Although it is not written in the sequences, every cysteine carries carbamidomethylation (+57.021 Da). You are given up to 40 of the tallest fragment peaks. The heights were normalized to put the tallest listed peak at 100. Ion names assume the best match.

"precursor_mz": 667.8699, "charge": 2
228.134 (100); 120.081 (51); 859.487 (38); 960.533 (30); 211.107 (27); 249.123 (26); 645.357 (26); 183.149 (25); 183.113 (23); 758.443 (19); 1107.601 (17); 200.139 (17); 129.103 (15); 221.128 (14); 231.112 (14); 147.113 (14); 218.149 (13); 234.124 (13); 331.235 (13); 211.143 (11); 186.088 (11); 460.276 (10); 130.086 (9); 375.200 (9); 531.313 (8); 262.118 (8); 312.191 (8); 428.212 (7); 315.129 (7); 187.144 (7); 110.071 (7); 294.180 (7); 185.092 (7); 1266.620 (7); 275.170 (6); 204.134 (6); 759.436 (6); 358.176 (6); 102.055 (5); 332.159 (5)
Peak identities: imm(E) at 102.055, imm(F) at 120.081, y1-H2O at 129.103, y1-NH3 at 130.086, y1 at 147.113, internal NA at 186.088, a2 at 200.139, b2-NH3 at 211.107, y2 at 218.149, internal FT-CO at 221.128, b2 at 228.134, internal FT-H2O at 231.112, internal NF-CO at 234.124, internal FT at 249.123, internal NF at 262.118, internal NAE at 315.129, y3 at 331.235, b3-NH3 at 358.176, b3 at 375.200, internal INAE at 428.212, y4 at 460.276, y5 at 531.313, y6 at 645.357, y7 at 758.443, y8 at 859.487, y9 at 960.533, y10 at 1107.601
Top candidate: LNFTTINAEIAK - 99%
Error: +0.8 ppm
Bond coverage: 10 of 11
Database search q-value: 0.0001

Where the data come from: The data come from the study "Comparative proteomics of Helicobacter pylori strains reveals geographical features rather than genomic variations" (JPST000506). Sample details: organism: Helicobacter pylori. Digestion enzyme: trypsin.